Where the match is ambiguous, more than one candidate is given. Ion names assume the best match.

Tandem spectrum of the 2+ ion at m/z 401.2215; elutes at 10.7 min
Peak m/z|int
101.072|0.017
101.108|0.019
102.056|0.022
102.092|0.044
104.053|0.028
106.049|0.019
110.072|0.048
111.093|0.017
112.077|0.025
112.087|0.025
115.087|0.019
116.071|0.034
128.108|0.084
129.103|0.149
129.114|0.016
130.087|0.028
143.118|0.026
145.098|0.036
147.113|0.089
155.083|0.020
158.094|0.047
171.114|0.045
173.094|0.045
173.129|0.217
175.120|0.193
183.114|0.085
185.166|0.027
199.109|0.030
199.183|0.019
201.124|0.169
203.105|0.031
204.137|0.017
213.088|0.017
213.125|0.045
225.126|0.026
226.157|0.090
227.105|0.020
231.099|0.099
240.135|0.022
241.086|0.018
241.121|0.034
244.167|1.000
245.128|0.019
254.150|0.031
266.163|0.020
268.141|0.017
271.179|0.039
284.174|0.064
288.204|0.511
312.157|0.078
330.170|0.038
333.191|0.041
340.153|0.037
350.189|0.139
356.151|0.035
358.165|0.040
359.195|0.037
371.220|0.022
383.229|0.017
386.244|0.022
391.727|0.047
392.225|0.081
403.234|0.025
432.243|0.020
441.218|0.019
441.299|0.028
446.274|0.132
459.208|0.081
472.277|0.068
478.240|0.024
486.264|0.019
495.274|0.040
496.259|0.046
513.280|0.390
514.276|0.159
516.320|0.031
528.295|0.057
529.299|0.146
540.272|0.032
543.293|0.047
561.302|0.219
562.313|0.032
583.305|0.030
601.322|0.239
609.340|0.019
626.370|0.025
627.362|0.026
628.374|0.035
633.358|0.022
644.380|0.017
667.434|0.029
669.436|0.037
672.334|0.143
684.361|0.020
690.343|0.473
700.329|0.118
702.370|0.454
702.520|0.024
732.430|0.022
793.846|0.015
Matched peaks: y1 = 147.113, y2 = 244.167, y3 = 359.195, y4 = 472.277, y5 = 601.322, y6 = 702.370, b2 = 201.124, b3 = 330.170, y1-H2O = 129.103, y1-NH3 = 130.087, y2-H2O = 226.157, y5-H2O = 583.305, y6-H2O = 684.361, b2-H2O = 183.114, b3-H2O = 312.157, b5-H2O = 540.272, a2 = 173.129, internal-ELD-H2O = 340.153, internal-ELD = 358.165, internal-TELD = 459.208, immonium K = 101.108, immonium E = 102.056
Possible identities:
1. VTELDPK [99%]
Mods: none | Formula: C35H60N8O13 | Monoisotopic mass: 800.4280 Da | Error: +0.6 ppm | Share of listed intensity explained: 39% | From protein: Small ribosomal subunit protein uS13 (rps13, Q6LXN1) | Location: 44-50 | Observed mass: 800.428 Da

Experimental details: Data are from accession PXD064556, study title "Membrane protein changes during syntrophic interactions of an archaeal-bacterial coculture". The study covers Nitratidesulfovibrio vulgaris str. Hildenborough and Methanococcus maripaludis S2. The sample: material: whole cells; medium: CCMA medium, anaerobic, 37 °C; time: stationary phase. The peptides result from digestion with trypsin. Fragmentation was carried out by HCD, with Orbitrap Exploris 480 as the instrument.